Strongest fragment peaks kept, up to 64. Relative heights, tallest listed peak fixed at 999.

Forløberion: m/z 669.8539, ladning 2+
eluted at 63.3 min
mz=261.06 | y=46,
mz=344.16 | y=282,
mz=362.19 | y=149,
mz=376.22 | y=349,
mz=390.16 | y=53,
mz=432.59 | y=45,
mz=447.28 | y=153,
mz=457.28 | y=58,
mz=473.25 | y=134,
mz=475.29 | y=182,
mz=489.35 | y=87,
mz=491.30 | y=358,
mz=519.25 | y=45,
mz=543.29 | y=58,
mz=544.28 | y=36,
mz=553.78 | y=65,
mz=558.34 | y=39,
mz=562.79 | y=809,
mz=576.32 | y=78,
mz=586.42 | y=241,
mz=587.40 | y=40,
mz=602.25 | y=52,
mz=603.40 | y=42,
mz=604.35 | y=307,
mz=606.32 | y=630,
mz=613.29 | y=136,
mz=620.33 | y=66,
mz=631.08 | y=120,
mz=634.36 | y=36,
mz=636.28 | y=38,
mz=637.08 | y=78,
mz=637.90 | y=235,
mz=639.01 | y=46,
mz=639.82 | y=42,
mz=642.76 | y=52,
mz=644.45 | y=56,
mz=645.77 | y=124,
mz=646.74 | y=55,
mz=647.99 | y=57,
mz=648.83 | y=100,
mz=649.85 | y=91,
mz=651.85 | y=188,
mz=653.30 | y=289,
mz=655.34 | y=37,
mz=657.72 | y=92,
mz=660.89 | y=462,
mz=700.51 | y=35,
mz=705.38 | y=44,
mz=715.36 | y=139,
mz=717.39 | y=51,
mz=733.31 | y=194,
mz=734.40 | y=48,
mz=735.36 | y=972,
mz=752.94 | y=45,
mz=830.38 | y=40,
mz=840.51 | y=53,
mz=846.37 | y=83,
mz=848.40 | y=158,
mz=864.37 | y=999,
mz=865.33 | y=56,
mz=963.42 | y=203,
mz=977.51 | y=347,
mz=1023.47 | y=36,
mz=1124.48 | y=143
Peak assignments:
376.22 y1+ +K[TMT6plex]
491.30 y2+ +D
606.32 y3+ +D
735.36 y4+ +E
864.37 y5+ +E
977.51 y6+ +L
489.35 y6++
1124.48 y7+ +F
562.79 y7++
613.29 y8++ +T
362.19 b3+ +LTF
475.29 b4+ +L
604.35 b5+ +E
733.31 b6+ +E
848.40 b7+ +D
963.42 b8+ +D
473.25 y2-H2O+
717.39 y4-H2O+
846.37 y5-H2O+
344.16 b3-H2O+
457.28 b4-H2O+
715.36 b6-H2O+
830.38 b7-H2O+
447.28 a4+
576.32 a5+
705.38 a6+
660.89 precursor-H2O++
734.40 b6+ isotope
865.33 y5+ isotope
Top candidate: LTFLEEDDK[TMT6plex] - very strong
Elemental formula: C57[13C]4H96N11[15N]O21
Theoretical neutral mass: 1337.6918 Da
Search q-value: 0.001
From protein: Dipeptidyl peptidase 3 (DPP3, Q9NY33)
Location: 424-432
Order not shown by the fragments: none

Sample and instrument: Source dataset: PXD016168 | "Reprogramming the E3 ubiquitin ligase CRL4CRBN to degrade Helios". The biological material was derived from Homo sapiens. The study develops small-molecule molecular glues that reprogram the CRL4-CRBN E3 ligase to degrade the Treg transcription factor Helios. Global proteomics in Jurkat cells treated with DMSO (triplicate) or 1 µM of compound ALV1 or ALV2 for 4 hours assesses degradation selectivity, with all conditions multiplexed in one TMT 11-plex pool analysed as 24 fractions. The protease used was trypsin. Fragment spectra were generated by CID and measured on Orbitrap Fusion Lumos. MS2 resolution: low (0.5 m/z tolerance).